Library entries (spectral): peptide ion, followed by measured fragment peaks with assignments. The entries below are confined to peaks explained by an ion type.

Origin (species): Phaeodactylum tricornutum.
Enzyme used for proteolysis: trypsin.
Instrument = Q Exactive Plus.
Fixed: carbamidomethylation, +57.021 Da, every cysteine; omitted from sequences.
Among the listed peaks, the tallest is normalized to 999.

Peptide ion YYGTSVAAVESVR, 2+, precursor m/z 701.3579
[
102.055(33) immonium E
131.081(20) GT-CO internal
136.075(999) immonium Y
143.117(43) VA-CO internal
158.091(30) y1-NH3
159.075(49) GT internal
159.112(20) SV-CO internal
171.112(33) VA internal
175.118(167) y1
187.107(23) SV internal
221.089(41) YG internal
242.148(21) VAA internal
299.137(636) a2
304.128(29) YGT-H2O internal
322.140(28) YGT internal
327.132(136) b2
361.217(84) y3
384.152(63) b3
490.264(66) y4
589.327(96) y5
660.364(239) y6
731.400(405) y7
830.467(140) y8
917.500(255) y9
1018.547(89) y10
1057.559(60) y11-H2O
1075.568(531) y11
]
Confidence in the match: 99%